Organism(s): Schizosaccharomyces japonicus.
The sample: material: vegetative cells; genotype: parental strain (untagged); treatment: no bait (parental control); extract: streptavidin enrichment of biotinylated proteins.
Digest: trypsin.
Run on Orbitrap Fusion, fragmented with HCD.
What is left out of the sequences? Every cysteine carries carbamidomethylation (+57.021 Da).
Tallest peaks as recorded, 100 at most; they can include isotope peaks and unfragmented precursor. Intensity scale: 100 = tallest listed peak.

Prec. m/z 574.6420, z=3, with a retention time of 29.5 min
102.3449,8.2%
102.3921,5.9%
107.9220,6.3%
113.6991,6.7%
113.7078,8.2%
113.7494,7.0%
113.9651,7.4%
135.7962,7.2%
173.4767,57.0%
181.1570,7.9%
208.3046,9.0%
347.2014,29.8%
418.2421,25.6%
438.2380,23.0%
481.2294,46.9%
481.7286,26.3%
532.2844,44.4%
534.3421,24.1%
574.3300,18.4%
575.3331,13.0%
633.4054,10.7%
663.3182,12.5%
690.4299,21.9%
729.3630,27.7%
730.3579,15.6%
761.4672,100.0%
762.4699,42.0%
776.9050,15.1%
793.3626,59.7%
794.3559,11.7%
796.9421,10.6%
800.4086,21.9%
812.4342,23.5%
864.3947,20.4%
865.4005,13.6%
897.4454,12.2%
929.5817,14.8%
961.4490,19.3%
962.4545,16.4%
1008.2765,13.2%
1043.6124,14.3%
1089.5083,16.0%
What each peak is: 347.2014 y3 +ATR | 418.2421 y4 +A | 532.2844 y5 +N | 793.3626 y8 +GGM(ox) | 864.3947 y9 +A | 961.4490 y10 +P | 481.2294 y10++ | 1089.5083 y12 +GA | 663.3182 y14++ +HV | 534.3421 b5 | 633.4054 b6 +V | 690.4299 b7 +G | 761.4672 b8 +A | 1043.6124 b12 | 729.3630 y8-CH4SO | 481.7286 y10++ iso1 | 762.4699 b8 iso1 | 865.4005 y9 iso1 | 962.4545 y10 iso1
Interpretation: VAIIHVGAPAGGM(ox)NAATR
ID confidence: firm, 99%
Modified residues: oxidation on M13; Formula: C73H124N24O22S; Theoretical neutral mass: 1720.9043 Da; Bond coverage: 11 of 17; Precursor neutral mass: 1720.904 Da; Order not shown by the fragments: V1-I4, A16-R18